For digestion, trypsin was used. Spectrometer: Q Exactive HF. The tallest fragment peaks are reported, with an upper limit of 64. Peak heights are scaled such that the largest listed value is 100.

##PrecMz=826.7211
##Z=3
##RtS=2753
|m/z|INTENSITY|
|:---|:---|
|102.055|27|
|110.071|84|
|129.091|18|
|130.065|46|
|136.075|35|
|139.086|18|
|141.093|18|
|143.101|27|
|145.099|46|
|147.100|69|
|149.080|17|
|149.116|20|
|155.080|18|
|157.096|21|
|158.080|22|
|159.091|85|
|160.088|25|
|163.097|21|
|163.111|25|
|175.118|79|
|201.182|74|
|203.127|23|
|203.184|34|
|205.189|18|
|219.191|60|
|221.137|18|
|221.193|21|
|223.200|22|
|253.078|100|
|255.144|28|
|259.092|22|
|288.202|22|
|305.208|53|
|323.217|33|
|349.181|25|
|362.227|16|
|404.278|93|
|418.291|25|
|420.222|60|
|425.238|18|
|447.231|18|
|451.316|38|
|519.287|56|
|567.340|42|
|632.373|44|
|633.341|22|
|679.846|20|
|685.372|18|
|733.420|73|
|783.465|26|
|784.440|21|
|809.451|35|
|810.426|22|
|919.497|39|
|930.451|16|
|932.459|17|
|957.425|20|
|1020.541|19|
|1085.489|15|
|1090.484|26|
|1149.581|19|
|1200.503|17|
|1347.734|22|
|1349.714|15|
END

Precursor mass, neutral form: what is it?
With 1.00728 as the proton mass, (m/z − 1.00728) × 3 = 2477.141 Da.

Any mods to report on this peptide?
Yes. Reportable: an iTRAQ 8-plex tag on the N-terminus and carbamidomethylation on C3.

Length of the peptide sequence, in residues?
18 residues.

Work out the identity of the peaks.
175.118,y1
349.181,y3
420.222,y4
519.287,y5
632.373,y6
733.420,y7
919.497,y8
1020.541,y9
1149.581,y10
404.278,b1
567.340,b2
957.425,b5
1085.489,b6
1200.503,b7
102.055,immonium E
136.075,immonium Y
159.091,immonium W

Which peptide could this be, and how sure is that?
1) (itraq8)-VYC(cam)DDQDEETWTLVASSR [confident]

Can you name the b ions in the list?
b1, b2, b5, b6 and b7.